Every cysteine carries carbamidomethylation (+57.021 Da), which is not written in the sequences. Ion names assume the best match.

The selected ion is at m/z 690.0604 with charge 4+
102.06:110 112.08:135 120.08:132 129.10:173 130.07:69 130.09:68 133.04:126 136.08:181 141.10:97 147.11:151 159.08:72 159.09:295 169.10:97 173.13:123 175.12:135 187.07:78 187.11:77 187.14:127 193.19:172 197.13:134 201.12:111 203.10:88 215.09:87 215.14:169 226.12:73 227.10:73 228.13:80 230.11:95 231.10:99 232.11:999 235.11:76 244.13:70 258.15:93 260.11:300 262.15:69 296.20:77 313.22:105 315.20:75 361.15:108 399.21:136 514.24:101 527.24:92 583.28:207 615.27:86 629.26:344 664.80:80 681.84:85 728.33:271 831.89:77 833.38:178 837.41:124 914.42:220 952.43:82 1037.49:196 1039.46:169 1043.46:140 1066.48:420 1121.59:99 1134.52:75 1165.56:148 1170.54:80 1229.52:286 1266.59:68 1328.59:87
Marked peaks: 175.12 = y1 +R | 262.15 = y2 +S | 399.21 = y3 +H | 514.24 = y4 +D | 629.26 = y5 +D | 728.33 = y6 +V | 914.42 = y7 +W | 1043.46 = y8 +E | 1328.59 = y11 +VGE | 664.80 = y11(2+) | 1134.52 = y20(2+) | 833.38 = y22(3+) +TE | 260.11 = b2 +CV | 361.15 = b3 +T | 1229.52 = b11 | 615.27 = b11(2+) | 133.04 = a1 | 232.11 = a2 | 159.08 = int. EG-CO | 173.13 = int. VT-CO | 187.07 = int. EG | 201.12 = int. VT | 203.10 = int. TE-CO | 226.12 = int. QP | 231.10 = int. TE | 102.06 = imm E | 159.09 = imm W
Ranked matches:
* CVTEGQ(deam)GDRQPTVVGEEWVDDHSR [0.50]
* CVTEGQGDRQ(deam)PTVVGEEWVDDHSR [0.45]
Protein match: Cornulin (CRNN, Q9UBG3) | Location: 425-448 | Precursor neutral mass: 2756.212 Da

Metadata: Species sampled: Homo sapiens. Experimental condition: material: saliva; clinical group: healthy; fraction: 1. The sample was digested using trypsin. Peptide fragmentation: HCD.